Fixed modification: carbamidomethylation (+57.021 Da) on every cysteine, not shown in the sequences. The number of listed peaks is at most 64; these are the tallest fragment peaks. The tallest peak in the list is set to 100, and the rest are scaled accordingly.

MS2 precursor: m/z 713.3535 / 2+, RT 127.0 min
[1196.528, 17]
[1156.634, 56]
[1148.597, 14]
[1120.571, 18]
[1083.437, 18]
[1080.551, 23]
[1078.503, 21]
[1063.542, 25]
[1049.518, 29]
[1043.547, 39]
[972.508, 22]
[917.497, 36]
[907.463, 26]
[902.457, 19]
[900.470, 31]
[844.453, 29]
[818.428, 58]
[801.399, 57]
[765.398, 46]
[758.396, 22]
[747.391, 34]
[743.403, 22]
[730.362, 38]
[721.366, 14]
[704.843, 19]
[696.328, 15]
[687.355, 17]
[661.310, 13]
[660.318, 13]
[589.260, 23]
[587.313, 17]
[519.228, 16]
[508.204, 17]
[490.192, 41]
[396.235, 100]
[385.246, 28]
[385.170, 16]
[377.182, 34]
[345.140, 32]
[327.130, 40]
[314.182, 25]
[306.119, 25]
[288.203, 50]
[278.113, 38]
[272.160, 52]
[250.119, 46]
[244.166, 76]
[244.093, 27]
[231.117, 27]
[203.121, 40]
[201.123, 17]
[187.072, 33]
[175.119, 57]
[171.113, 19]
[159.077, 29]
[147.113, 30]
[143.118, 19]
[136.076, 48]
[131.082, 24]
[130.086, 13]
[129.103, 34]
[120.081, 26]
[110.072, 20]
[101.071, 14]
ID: NYVFHPYQMVK
Confidence in the match: 0.99
Calculated mass: 1424.6911 Da | Explained intensity: 23% | Bonds covered: 5 of 10 | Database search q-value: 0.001 | Neutral mass: 1424.692 Da | Order not shown by the fragments: N1-Y2, P6-V10
What each peak is: imm(Y) = 136.08; a2 = 250.12; y6 = 765.40; b2 = 278.11; y1-H2O = 129.10; b3 = 377.18; y1 = 147.11; y8 = 1049.52; imm(F) = 120.08; imm(H) = 110.07; parent-NH3++ = 704.84; y7 = 902.46; y9 = 1148.60; imm(Q) = 101.07; b5 = 661.31; y1-NH3 = 130.09

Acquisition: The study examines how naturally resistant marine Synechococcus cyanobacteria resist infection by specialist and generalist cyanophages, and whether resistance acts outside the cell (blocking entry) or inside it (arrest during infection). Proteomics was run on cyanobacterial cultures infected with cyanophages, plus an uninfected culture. Recorded for this sample: organism: Synechococcus; treatment: cyanophage infection. Proteolytic enzyme: trypsin. For these measurements the instrument was Q Exactive and fragmentation was done by HCD.